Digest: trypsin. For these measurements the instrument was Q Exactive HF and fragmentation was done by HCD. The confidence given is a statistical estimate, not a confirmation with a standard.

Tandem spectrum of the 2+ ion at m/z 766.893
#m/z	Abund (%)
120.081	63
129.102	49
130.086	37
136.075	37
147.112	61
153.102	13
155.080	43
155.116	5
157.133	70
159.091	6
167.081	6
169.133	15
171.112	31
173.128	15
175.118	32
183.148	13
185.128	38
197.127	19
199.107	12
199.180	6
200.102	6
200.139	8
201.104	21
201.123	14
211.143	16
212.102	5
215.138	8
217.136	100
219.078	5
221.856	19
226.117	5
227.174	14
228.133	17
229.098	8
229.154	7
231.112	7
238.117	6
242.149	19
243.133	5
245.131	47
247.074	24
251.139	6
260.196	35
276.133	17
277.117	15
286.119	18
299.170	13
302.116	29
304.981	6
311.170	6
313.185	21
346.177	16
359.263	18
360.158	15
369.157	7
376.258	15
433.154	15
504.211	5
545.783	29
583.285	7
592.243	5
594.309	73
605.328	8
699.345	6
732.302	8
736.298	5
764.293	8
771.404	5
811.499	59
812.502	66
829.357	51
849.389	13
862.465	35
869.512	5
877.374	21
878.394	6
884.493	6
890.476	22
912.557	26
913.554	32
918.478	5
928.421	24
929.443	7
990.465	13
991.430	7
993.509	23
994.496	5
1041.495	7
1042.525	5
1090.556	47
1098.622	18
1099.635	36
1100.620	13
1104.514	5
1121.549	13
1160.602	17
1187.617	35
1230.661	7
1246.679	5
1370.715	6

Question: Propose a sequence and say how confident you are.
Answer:
1. MLTPPMGTVMDVLK [99%]

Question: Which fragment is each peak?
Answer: 129.102 y1-18, 130.086 y1-17, 147.112 y1, 217.136 a2, 245.131 b2, 260.196 y2, 286.119 internal-PMG, 346.177 b3, 359.263 y3, 545.783 y10^2+, 583.285 internal-PPMGTV, 594.309 y11^2+, 605.328 y5, 862.465 y8, 993.509 y9, 1041.495 b10-18, 1090.556 y10, 1187.617 y11